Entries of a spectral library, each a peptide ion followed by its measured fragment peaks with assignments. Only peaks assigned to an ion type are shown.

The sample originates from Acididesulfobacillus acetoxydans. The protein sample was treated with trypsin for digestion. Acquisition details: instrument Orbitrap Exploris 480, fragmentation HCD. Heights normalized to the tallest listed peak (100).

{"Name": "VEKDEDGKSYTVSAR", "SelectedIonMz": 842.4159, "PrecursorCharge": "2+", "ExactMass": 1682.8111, "productMz": [175.120, 201.124, 229.120, 244.130, 246.157, 333.190, 373.172, 432.258, 454.232, 472.243, 533.306, 601.286, 606.799, 607.304, 664.314, 664.813, 696.371, 716.315, 719.354, 719.855, 728.361, 783.405, 783.880, 792.881, 793.384, 833.411, 911.502, 968.519, 988.455, 1083.547, 1212.587, 1327.623, 1455.710, 1509.708], "i": [14, 15, 14, 4, 4, 20, 9, 10, 8, 26, 12, 14, 4, 4, 15, 15, 17, 26, 13, 14, 100, 51, 13, 27, 32, 35, 10, 52, 5, 34, 29, 55, 10, 5], "annotation": ["y1", "a2", "b2", "internal-KD", "y2", "y3", "internal-EKD", "y4", "b4-H2O", "b4", "y5", "b5", "y11^2", "y11^2 isotope", "y12^2", "y12^2 isotope", "y6", "b6", "y13-H2O^2", "y13-NH3^2", "y13^2", "y7", "y14-H2O^2", "y14^2", "y14^2 isotope", "precursor-H2O^2", "y8", "y9", "b9", "y10", "y11", "y12", "y13", "b14"]}
Confidence: 99%

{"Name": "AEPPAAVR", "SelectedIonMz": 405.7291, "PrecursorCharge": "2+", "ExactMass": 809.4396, "productMz": [102.055, 112.087, 129.115, 158.094, 173.093, 175.120, 201.088, 240.135, 257.162, 305.689, 416.264, 496.289, 513.317, 610.370], "i": [18, 3, 3, 8, 27, 36, 15, 3, 31, 100, 8, 4, 62, 60], "annotation": ["imm E", "imm R-NH3", "imm R", "y1-NH3", "a2", "y1", "b2", "internal-PAA", "y5^2", "y6^2", "y4", "y5-NH3", "y5", "y6"]}
Confidence: 95%

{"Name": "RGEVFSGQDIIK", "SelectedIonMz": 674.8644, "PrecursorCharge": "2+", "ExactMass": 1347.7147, "productMz": [101.072, 129.103, 130.087, 147.114, 199.181, 201.125, 227.177, 229.120, 242.186, 244.094, 260.198, 286.141, 301.117, 343.173, 373.283, 388.148, 431.219, 442.245, 479.727, 480.223, 488.312, 488.730, 545.280, 589.313, 665.864, 666.360, 733.368, 833.430, 861.425, 959.428, 976.453, 1006.567, 1072.520, 1089.541, 1174.627, 1185.599, 1202.625], "i": [3, 23, 17, 41, 2, 12, 2, 7, 2, 2, 26, 2, 3, 2, 8, 5, 3, 7, 3, 3, 3, 17, 5, 15, 16, 23, 9, 3, 7, 6, 100, 3, 2, 58, 15, 2, 31], "annotation": ["imm Q", "y1-H2O", "y1-NH3", "y1", "internal-II-CO", "internal-EV-CO", "internal-II", "internal-EV", "y2-H2O", "internal-QD", "y2", "internal-GEV", "internal-GQD", "b3", "y3", "internal-SGQD", "b8^2", "b4", "b9-H2O^2", "b9-NH3^2", "y4", "b9^2", "b10^2", "b5", "precursor-H2O^2", "precursor-NH3^2", "b7", "a8", "b8", "b9-NH3", "b9", "y9", "b10-NH3", "b10", "y11-H2O", "b11-NH3", "b11"]}
Confidence: 90%

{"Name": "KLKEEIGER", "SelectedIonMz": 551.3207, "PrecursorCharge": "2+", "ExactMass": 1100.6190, "productMz": [101.108, 175.121, 240.137, 242.190, 258.149, 361.188, 430.734, 474.276, 487.271, 542.304, 542.801, 603.318, 732.353, 860.453, 956.518, 973.533], "i": [12, 33, 14, 23, 34, 10, 35, 15, 17, 45, 82, 29, 62, 100, 11, 67], "annotation": ["a1", "y1", "internal-KE-H2O", "b2", "internal-KE", "y3", "y7^2", "y4", "y8^2", "precursor-H2O^2", "precursor-NH3^2", "y5", "y6", "y7", "y8-NH3", "y8"]}
Confidence: 99%

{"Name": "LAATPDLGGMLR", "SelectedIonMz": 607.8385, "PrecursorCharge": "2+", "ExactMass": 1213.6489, "productMz": [104.052, 115.088, 143.082, 143.120, 145.098, 155.083, 157.134, 171.115, 173.094, 175.121, 185.094, 185.129, 213.088, 226.120, 244.132, 256.166, 286.141, 288.206, 326.174, 329.221, 339.205, 357.215, 429.731, 471.250, 476.266, 480.257, 506.769, 533.290, 542.290, 598.827, 646.373, 761.402, 841.419, 858.454, 959.501, 1012.527, 1030.542, 1101.568], "i": [2, 4, 3, 3, 6, 2, 17, 2, 12, 5, 7, 37, 5, 4, 5, 20, 3, 2, 2, 3, 6, 8, 31, 3, 3, 7, 9, 15, 3, 5, 31, 13, 3, 100, 15, 4, 22, 6], "annotation": ["imm M", "internal-AA-CO", "internal-AA", "internal-LG-CO", "internal-AT-CO", "internal-AT-H2O", "a2", "internal-LG", "internal-AT", "y1", "internal-PD-CO", "b2", "internal-PD", "internal-AAT-H2O", "internal-AAT", "b3", "internal-DLG", "y2", "internal-PDL", "a4", "b4-H2O", "b4", "y8^2", "y9-H2O^2", "y4", "y9^2", "y10-H2O^2", "y5", "y11-H2O^2", "precursor-H2O^2", "y6", "y7", "y8-NH3", "y8", "y9", "y10-H2O", "y10", "y11"]}
Confidence: 99%

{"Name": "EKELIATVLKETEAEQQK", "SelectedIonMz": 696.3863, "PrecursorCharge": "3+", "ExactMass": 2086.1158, "productMz": [101.071, 102.055, 129.103, 130.087, 147.114, 240.136, 258.145, 369.178, 387.192, 403.231, 482.262, 500.273, 532.281, 545.776, 595.346, 602.313, 603.319, 653.367, 690.379, 702.378, 729.384, 732.354, 737.895, 767.428, 794.437, 833.404, 842.467, 850.980, 906.484, 915.503, 944.437, 962.451, 1090.543, 1203.622], "i": [8, 8, 100, 5, 10, 48, 13, 16, 12, 6, 14, 6, 9, 10, 9, 8, 13, 8, 34, 13, 8, 11, 46, 7, 32, 21, 5, 26, 7, 50, 6, 41, 30, 17], "annotation": ["imm Q", "a1", "y1-H2O", "y1-NH3", "y1", "b2-H2O", "b2", "b3-H2O", "b3", "y3", "b4-H2O", "b4", "y4", "y9^2", "b5-H2O", "y10^2", "y5", "y17^3", "precursor-H2O^3", "y12^2", "y13-NH3^2", "y6", "y13^2", "b7-H2O", "y14^2", "y7", "y15-NH3^2", "y15^2", "y16-H2O^2", "y16^2", "y8-H2O", "y8", "y9", "y10"]}
Confidence: 99%